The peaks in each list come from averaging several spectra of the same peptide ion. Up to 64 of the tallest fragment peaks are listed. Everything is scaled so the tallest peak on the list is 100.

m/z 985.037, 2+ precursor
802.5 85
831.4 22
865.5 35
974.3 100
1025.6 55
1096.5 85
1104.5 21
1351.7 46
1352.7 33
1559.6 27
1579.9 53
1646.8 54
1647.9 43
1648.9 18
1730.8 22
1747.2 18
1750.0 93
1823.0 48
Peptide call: [+304.2054]-SPELAAAC[+57.0215]EVWK[+304.2054] (0.90)
Modifications: an iTRAQ 8-plex tag on the N-terminus, carbamidomethylation on C8 and an iTRAQ 8-plex tag on K12
Backbone bonds with an ion: 5 of 11
Protein: Ribulose bisphosphate carboxylase large chain (rbcL, O03042)
Location: 452-463
Protein's organism: Arabidopsis thaliana
Residues whose order the peaks leave open: S1-E3, L4-A5, E9-K12
Annotated peaks: 802.5 b(5) | 1096.5 y(6) | 1025.6 y(5) | 1351.7 y(9) | 865.5 y(4) | 1352.7 y(9) 13C | 1104.5 b(8)

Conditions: Organism of origin: Arabidopsis thaliana. Fragment ions were generated by CID. Expect fragment mass errors of up to 0.5 m/z.